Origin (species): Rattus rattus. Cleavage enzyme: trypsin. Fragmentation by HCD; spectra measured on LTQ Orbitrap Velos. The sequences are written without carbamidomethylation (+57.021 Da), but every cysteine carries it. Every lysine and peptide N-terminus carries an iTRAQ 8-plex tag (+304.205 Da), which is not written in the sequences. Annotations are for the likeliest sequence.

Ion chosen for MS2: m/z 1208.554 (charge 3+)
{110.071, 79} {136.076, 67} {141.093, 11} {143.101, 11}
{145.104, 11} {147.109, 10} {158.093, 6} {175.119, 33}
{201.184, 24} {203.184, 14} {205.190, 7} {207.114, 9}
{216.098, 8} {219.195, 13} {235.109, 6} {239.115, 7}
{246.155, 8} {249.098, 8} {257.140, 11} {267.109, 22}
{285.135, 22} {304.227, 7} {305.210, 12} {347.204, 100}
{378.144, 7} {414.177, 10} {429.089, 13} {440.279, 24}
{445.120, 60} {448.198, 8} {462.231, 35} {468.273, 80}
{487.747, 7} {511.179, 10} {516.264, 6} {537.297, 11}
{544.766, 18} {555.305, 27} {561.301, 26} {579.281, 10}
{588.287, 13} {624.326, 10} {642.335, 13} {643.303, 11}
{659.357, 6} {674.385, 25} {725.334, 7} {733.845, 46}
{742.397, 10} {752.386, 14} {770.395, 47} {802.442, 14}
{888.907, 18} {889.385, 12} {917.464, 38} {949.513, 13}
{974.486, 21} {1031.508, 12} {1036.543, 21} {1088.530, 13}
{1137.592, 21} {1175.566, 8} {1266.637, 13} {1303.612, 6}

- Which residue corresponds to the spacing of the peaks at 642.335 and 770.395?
  The spacing of 128.060 matches glutamine (Q), whose residue mass is 128.059.

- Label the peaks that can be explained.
  y3 (347.204), b1 (468.273), imm H (110.071), imm Y (136.076), b4 (770.395), b5 (917.464), y4 (462.231), y1 (175.119), b2 (555.305), y5 (561.301), y6 (674.385), a1 (440.279), int. FH (285.135), int. HE (267.109), y10 (1137.592), b6 (974.486), y9 (1036.543), y15^2 (888.907), y7 (802.442), b4-H2O (752.386), y8 (949.513), y11 (1266.637), b3 (642.335), b8 (1088.530), b7 (1031.508), tag ion (305.210), int. FH-CO (257.140), b2-H2O (537.297), int. FHE (414.177), int. HEED (511.179), b3-H2O (624.326), a4 (742.397), int. YA-CO (207.114), b9 (1175.566), int. YFH (448.198), int. SQ (216.098), int. HE-H2O (249.098), y2 (246.155), int. HE-CO (239.115), int. YA (235.109), y1-NH3 (158.093), b10 (1303.612)

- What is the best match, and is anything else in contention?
  YSSQFGGGSQYAYFHEEDETSFQLVDTAR
Estimated probability: 0.99